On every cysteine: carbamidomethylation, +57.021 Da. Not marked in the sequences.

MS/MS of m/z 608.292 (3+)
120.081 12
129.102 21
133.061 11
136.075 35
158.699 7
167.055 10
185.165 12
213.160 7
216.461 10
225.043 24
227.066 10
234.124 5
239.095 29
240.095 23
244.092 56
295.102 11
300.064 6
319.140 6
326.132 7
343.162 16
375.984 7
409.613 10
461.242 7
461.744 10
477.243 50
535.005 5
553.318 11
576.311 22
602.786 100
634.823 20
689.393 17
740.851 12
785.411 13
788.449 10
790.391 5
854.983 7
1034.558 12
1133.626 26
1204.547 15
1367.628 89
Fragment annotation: y1-H2O (129.102) | Y immonium (136.075) | internal VI-CO (185.165) | internal VI (213.160) | b2-NH3 (227.066) | b2 (244.092) | b3-NH3 (326.132) | b3 (343.162) | y10²⁺ (602.786) | y12²⁺ (740.851) | y13²⁺ (790.391) | y10 (1204.547) | y11 (1367.628)
Top hit: DQVIYPDSVEDMQRK
Match probability: 90%
Formula: C77H123N21O28S
Bonds covered: 4 of 14
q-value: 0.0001
Organism: Homo sapiens
Residues the ladder does not order: D1-Q2, P6-K15

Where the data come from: The sample under study is from Homo sapiens. Sample details: strain: HCT116; material: cells; treatment: DSP crosslinking; extract: immunoprecipitation, on-bead tryptic digest. Cleavage enzyme: trypsin. Recorded on Q Exactive Plus. Fragment m/z values are singly charged equivalents where a charge could be assigned, and as recorded otherwise.